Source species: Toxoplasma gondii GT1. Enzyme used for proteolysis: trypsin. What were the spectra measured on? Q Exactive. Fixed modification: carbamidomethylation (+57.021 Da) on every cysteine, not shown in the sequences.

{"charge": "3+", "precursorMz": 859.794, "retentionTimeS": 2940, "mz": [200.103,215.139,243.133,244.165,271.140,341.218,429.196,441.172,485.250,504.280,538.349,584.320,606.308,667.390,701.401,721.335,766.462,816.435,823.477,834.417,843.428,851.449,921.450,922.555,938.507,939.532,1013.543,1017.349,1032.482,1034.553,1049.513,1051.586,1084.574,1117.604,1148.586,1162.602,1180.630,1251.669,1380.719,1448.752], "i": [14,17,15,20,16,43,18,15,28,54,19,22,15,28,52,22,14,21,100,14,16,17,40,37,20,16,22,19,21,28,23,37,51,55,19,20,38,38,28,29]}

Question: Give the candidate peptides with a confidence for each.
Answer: TFVHVASTIGALEAEEVGVEHLLR (prob. 99%)

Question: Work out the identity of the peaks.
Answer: 215.14: internal-TI, 243.13: b4++, 429.20: internal-AEEV, 485.25: b4+, 538.35: y4+, 584.32: b5+, 667.39: y5+, 766.46: y6+, 823.48: y7+, 843.43: b8+, 922.56: y8+, 938.51: b9-H2O+, 1013.54: b10+, 1034.55: y9-NH3+, 1051.59: y9+, 1084.57: b11+, 1162.60: y10-H2O+, 1180.63: y10+, 1251.67: y11+, 1380.72: y12+